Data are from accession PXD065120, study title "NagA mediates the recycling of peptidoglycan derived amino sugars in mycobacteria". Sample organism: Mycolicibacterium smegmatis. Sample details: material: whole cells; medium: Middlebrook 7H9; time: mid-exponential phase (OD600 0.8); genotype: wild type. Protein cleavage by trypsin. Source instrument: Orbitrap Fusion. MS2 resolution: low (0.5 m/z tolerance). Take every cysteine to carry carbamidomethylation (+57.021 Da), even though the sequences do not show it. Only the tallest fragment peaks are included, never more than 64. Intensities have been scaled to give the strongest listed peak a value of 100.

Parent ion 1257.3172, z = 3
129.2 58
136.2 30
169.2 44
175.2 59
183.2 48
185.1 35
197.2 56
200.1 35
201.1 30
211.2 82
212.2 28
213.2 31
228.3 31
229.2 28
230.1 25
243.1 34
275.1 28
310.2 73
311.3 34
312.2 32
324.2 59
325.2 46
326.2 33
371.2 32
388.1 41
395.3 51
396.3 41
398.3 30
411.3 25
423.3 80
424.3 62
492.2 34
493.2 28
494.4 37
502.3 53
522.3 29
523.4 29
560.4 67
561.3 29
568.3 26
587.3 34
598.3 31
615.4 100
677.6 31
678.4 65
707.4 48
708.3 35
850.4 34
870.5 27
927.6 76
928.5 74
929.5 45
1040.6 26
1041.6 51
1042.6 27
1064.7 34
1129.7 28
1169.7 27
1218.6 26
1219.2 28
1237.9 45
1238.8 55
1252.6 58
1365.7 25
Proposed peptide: VPLIVLSANRPYEMLGTGANQTFEQLGYFGTQVR (very likely, 90%)
Mods: none; Calculated mass: 3768.9298 Da; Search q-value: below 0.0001; Protein match: 2-succinyl-5-enolpyruvyl-6-hydroxy-3-cyclohexene-1-carboxylate synthase (menD, A0QRG5); Protein positions: 98-131; Organism: Mycolicibacterium smegmatis; Neutral mass: 3768.930 Da; Residues whose order the peaks leave open: V1-P2, L6-Q25, G30-V33
Peak labels: 136.2 [Y immonium]; 169.2 [a2+]; 175.2 [y1+]; 197.2 [b2+]; 310.2 [b3+]; 423.3 [b4+]; 522.3 [b5+]; 523.4 [b10-H2O++]; 560.4 [y5+]; 561.3 [y5+ isotope]; 707.4 [y6+]; 870.5 [y7+]; 927.6 [y8+]; 1040.6 [y9+]; 1365.7 [b25++]